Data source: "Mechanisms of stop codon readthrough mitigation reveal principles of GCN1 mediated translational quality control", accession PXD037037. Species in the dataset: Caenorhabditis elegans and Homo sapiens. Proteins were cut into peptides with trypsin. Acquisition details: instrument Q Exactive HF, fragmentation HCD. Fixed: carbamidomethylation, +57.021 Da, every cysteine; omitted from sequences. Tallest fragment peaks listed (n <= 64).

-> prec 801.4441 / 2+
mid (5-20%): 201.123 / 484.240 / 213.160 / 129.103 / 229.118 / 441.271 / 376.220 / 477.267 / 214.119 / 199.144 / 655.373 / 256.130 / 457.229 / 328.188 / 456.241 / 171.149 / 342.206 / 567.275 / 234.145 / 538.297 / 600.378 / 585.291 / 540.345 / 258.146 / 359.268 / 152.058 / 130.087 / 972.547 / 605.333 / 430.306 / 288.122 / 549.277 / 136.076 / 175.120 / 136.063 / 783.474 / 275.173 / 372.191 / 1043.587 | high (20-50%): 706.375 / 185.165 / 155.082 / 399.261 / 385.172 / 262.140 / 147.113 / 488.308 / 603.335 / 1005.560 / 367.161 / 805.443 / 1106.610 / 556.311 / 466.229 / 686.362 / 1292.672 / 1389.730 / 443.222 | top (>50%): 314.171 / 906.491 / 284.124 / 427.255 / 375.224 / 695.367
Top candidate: IVPGETVTVTQTTQK
Assignment confidence: confident
Alternative assignments: none found
Chemical formula: C69H120N18O25; Precursor error: +4.0 ppm; Matched intensity: 45%; Backbone bonds with an ion: 11 of 14; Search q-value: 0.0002; Source protein: Spectrin beta chain (sma-1, G5EFW3); Protein positions: 980-994; Organism: Caenorhabditis elegans; Neutral mass: 1600.874 Da
Ion assignments:
ion	m/z
y1-H2O	129.103
y1-NH3	130.087
y1	147.113
a2	185.165
b2	213.160
y2-NH3	258.146
y2	275.173
int(PGE)	284.124
int(GET)	288.122
y3	376.220
int(PGET)	385.172
y4	477.267
int(PGETV)	484.240
int(PGETVT)	585.291
y13-H2O^2+	686.362
y13^2+	695.367
y6	706.375
y7	805.443
y8	906.491
y9	1005.560
y10	1106.610
y12	1292.672
y13	1389.730